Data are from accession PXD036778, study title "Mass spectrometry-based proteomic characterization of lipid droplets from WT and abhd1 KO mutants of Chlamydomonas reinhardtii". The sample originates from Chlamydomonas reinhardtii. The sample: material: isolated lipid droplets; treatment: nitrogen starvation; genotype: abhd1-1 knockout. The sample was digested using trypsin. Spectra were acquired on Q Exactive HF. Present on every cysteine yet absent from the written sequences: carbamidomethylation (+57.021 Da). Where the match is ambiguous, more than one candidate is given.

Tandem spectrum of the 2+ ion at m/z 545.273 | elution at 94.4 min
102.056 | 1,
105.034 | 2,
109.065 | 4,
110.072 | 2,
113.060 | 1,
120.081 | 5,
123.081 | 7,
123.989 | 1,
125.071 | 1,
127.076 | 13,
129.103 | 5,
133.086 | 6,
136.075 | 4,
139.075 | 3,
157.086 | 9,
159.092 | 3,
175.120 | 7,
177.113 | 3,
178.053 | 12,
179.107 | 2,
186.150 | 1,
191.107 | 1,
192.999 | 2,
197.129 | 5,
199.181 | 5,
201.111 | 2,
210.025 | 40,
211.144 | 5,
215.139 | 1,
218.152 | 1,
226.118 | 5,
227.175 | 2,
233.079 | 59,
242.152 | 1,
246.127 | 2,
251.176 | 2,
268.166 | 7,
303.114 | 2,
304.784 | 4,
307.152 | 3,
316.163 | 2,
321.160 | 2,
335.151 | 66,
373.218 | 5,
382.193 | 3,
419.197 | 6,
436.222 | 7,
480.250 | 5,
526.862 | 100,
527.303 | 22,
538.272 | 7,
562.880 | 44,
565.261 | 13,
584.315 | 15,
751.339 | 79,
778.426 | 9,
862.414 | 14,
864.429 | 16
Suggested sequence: AGPLWEW(diox)AK
Posterior probability: 0.90
Modified residues: dioxidation on W7; Share of listed intensity explained: 21%; Protein: Uncharacterized protein (CHLRE_15g640650v5, A0A2K3CWM5); Species: Chlamydomonas reinhardtii; Measured neutral mass: 1088.531 Da; Stretches of unproven order: A1-P3, A8-K9
Ions assigned:
ion	m/z
y2	218.152
y3	436.222
y4	565.261
y5	751.339
y6	864.429
b3	226.118
y1-H2O	129.103
y3-NH3	419.197
Imm-E	102.056
Imm-W	159.092